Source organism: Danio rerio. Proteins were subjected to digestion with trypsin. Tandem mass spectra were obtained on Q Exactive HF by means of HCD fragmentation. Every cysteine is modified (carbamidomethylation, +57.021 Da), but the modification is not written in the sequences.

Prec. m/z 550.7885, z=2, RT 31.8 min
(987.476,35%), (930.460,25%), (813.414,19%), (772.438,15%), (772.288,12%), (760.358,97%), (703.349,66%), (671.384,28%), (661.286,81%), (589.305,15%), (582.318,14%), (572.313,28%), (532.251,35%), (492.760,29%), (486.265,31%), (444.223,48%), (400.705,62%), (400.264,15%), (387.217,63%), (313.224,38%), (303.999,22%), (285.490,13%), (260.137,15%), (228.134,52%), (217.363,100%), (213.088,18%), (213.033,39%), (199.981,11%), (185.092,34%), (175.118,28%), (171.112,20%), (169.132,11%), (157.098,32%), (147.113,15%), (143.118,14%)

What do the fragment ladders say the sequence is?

The 2+ precursor at m/z 550.7885 corresponds to a neutral mass of 1099.562 Da.

The y series is read from the C-terminus and starts from water plus a proton (19.018):
y1 175.118: +156.100 = R
y(n) 532.251: +357.133 = residues not identified by this step
y(n) 661.286: +129.035 = E
y(n) 760.358: +99.072 = V
y(n) 930.460: +170.102 = a gap (could be A + V, or G + L/I, in either order)
y(n) 987.476: +57.016 = G
Subtracting the last y ion from MH+: 113.09 = L/I

Beginning at a proton (1.007), read the b ions from the N-terminus:
b2 171.112: +170.105 = a gap (could be A + V, or G + L/I, in either order)
b3 228.134: +57.022 = G

The complement of y 760.358 lies 113.09 from b 228.134: L/I

That gives LGGLVE<gap 357.133>R; these steps do not settle the rest. Any L could be I.

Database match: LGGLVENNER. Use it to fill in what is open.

- NNE: calculated 357.128, observed 357.133
Total: 1099.562 Da calculated, 1099.562 Da from the precursor.

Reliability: 99%
Matched peaks:
760.358  y6
661.286  y5
228.134  b3
987.476  y9
532.251  y4
175.118  y1
930.460  y8
171.112  b2
143.118  a2